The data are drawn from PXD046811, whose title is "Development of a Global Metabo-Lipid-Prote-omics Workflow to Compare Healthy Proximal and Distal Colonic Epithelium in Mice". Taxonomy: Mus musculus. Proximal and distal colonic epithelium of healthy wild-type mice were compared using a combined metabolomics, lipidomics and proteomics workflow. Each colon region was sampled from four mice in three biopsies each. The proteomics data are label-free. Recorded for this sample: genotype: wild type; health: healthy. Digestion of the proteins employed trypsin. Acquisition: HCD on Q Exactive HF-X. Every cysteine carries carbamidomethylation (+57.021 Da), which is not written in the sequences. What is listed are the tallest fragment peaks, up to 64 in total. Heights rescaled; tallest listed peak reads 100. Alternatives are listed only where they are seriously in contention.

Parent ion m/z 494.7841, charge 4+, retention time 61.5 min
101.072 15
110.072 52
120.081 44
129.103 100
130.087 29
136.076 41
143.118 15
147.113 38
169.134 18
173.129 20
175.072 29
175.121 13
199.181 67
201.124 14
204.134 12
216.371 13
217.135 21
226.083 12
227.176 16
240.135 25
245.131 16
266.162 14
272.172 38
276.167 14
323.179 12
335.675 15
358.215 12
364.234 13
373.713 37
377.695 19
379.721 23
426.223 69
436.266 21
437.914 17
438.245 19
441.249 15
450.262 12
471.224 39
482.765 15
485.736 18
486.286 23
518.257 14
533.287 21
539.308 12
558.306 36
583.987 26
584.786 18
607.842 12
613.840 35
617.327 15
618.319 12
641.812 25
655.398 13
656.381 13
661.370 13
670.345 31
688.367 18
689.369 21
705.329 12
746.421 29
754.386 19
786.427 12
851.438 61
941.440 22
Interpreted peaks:
- y1-H2O, 129.10
- y7++, 426.22
- a2, 199.18
- y7, 851.44
- imm(H), 110.07
- imm(F), 120.08
- imm(Y), 136.08
- int(QQVD), 471.22
- y1, 147.11
- y1-NH3, 130.09
- y14+++, 583.99
- y6++, 377.70
- y14++++, 438.25
- y6, 754.39
- b2, 227.18
- y8++, 482.77
- imm(Q), 101.07
- y11+++, 441.25
- y5, 617.33
- b5, 655.40
- y11++, 661.37
- b3, 364.23
- b7++, 450.26
- int(PFI), 358.22
- y9++, 539.31
- int(PHQQVD), 705.33
Rank 1: LLHKYPFILPHQQVDK
Reliability: firm
Elemental formula: C95H146N24O22
Calculated mass: 1975.1044 Da
Intensity explained: 51%
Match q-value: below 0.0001
Order not fixed by the main ion series: K4-Y5, P6-F7, Q12-D15